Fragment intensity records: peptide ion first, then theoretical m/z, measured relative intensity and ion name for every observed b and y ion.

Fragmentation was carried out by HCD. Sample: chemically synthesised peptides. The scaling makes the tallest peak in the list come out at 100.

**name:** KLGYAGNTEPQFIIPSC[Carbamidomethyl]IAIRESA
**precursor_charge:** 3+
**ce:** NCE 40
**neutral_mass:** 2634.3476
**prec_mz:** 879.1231
* mz:462.231 | intensity:9 | id:y4
* mz:533.308 | intensity:10 | id:b5
* mz:575.315 | intensity:12 | id:y5
* mz:646.352 | intensity:19 | id:y6
* mz:704.373 | intensity:6 | id:b7
* mz:759.436 | intensity:15 | id:y7
* mz:919.467 | intensity:15 | id:y8
* mz:934.463 | intensity:47 | id:b9
* mz:1006.499 | intensity:23 | id:y9
* mz:1103.551 | intensity:100 | id:y10
* mz:1159.574 | intensity:17 | id:b11
* mz:1216.635 | intensity:19 | id:y11
* mz:1329.719 | intensity:5 | id:y12

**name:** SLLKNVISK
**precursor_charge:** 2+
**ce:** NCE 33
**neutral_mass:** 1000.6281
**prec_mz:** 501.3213
* mz:147.113 | intensity:35 | id:y1
* mz:201.123 | intensity:76 | id:b2
* mz:234.145 | intensity:91 | id:y2
* mz:314.207 | intensity:17 | id:b3
* mz:328.211 | intensity:2 | id:b6²⁺
* mz:344.721 | intensity:9 | id:y6²⁺
* mz:347.229 | intensity:20 | id:y3
* mz:401.263 | intensity:50 | id:y7²⁺
* mz:442.302 | intensity:7 | id:b4
* mz:446.297 | intensity:9 | id:y4
* mz:457.805 | intensity:19 | id:y8²⁺
* mz:556.345 | intensity:21 | id:b5
* mz:560.340 | intensity:57 | id:y5
* mz:655.414 | intensity:61 | id:b6
* mz:688.435 | intensity:87 | id:y6
* mz:768.498 | intensity:18 | id:b7
* mz:801.519 | intensity:100 | id:y7
* mz:855.530 | intensity:4 | id:b8
* mz:914.603 | intensity:1 | id:y8

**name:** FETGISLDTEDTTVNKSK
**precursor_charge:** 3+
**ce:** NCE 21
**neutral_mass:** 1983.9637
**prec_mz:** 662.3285
* mz:147.113 | intensity:1 | id:y1
* mz:234.145 | intensity:1 | id:y2
* mz:277.118 | intensity:44 | id:b2
* mz:378.166 | intensity:7 | id:b3
* mz:435.187 | intensity:1 | id:b4
* mz:476.283 | intensity:2 | id:y4
* mz:548.271 | intensity:4 | id:b5
* mz:561.786 | intensity:3 | id:y10²⁺
* mz:619.299 | intensity:4 | id:y11²⁺
* mz:635.304 | intensity:1 | id:b6
* mz:675.841 | intensity:5 | id:y12²⁺
* mz:719.357 | intensity:29 | id:y13²⁺
* mz:775.899 | intensity:7 | id:y14²⁺
* mz:804.410 | intensity:25 | id:y15²⁺
* mz:854.934 | intensity:100 | id:y16²⁺
* mz:892.473 | intensity:2 | id:y8
* mz:919.455 | intensity:7 | id:y17²⁺
* mz:919.936 | intensity:6 | id:b17²⁺
* mz:1237.591 | intensity:1 | id:y11

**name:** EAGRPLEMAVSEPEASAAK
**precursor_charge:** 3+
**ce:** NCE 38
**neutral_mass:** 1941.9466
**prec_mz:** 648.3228
* mz:147.113 | intensity:18 | id:y1
* mz:201.087 | intensity:5 | id:b2
* mz:218.150 | intensity:13 | id:y2
* mz:258.108 | intensity:2 | id:b3
* mz:289.187 | intensity:16 | id:y3
* mz:337.179 | intensity:26 | id:y7²⁺
* mz:376.219 | intensity:25 | id:y4
* mz:377.198 | intensity:2 | id:b7²⁺
* mz:414.210 | intensity:13 | id:b4
* mz:442.718 | intensity:11 | id:b8²⁺
* mz:447.256 | intensity:34 | id:y5
* mz:478.237 | intensity:7 | id:b9²⁺
* mz:530.269 | intensity:2 | id:y11²⁺
* mz:576.299 | intensity:13 | id:y6
* mz:624.346 | intensity:10 | id:b6
* mz:673.352 | intensity:100 | id:y7
* mz:684.335 | intensity:2 | id:b13²⁺
* mz:753.389 | intensity:59 | id:b7
* mz:784.375 | intensity:8 | id:b15²⁺
* mz:802.394 | intensity:9 | id:y8
* mz:884.429 | intensity:35 | id:b8
* mz:889.426 | intensity:40 | id:y9
* mz:955.467 | intensity:59 | id:b9
* mz:988.495 | intensity:7 | id:y10
* mz:1054.535 | intensity:5 | id:b10
* mz:1059.532 | intensity:2 | id:y11
* mz:1141.567 | intensity:2 | id:b11

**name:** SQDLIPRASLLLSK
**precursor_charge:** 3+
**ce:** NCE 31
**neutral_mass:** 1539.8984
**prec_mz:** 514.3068
* mz:147.113 | intensity:6 | id:y1
* mz:216.098 | intensity:22 | id:b2
* mz:234.145 | intensity:17 | id:y2
* mz:331.125 | intensity:9 | id:b3
* mz:347.229 | intensity:6 | id:y3
* mz:444.209 | intensity:2 | id:b4
* mz:460.313 | intensity:2 | id:y4
* mz:492.814 | intensity:32 | id:y9²⁺
* mz:549.356 | intensity:15 | id:y10²⁺
* mz:605.898 | intensity:23 | id:y11²⁺
* mz:660.429 | intensity:1 | id:y6
* mz:663.411 | intensity:100 | id:y12²⁺
* mz:727.440 | intensity:3 | id:y13²⁺
* mz:731.466 | intensity:1 | id:y7
* mz:984.620 | intensity:6 | id:y9
* mz:1097.704 | intensity:1 | id:y10

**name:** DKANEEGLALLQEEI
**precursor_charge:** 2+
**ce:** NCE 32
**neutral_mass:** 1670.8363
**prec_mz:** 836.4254
* mz:132.102 | intensity:44 | id:y1
* mz:244.129 | intensity:9 | id:b2
* mz:261.145 | intensity:16 | id:y2
* mz:315.166 | intensity:7 | id:b3
* mz:390.187 | intensity:17 | id:y3
* mz:429.204 | intensity:15 | id:b8²⁺
* mz:429.209 | intensity:15 | id:b4
* mz:464.722 | intensity:14 | id:b9²⁺
* mz:518.246 | intensity:25 | id:y4
* mz:521.264 | intensity:15 | id:b10²⁺
* mz:558.252 | intensity:16 | id:b5
* mz:577.806 | intensity:7 | id:b11²⁺
* mz:631.330 | intensity:11 | id:y5
* mz:641.836 | intensity:4 | id:b12²⁺
* mz:687.294 | intensity:16 | id:b6
* mz:706.357 | intensity:17 | id:b13²⁺
* mz:857.400 | intensity:38 | id:b8
* mz:928.437 | intensity:84 | id:b9
* mz:1041.521 | intensity:100 | id:b10
* mz:1154.605 | intensity:47 | id:b11
* mz:1282.664 | intensity:16 | id:b12
* mz:1411.706 | intensity:5 | id:b13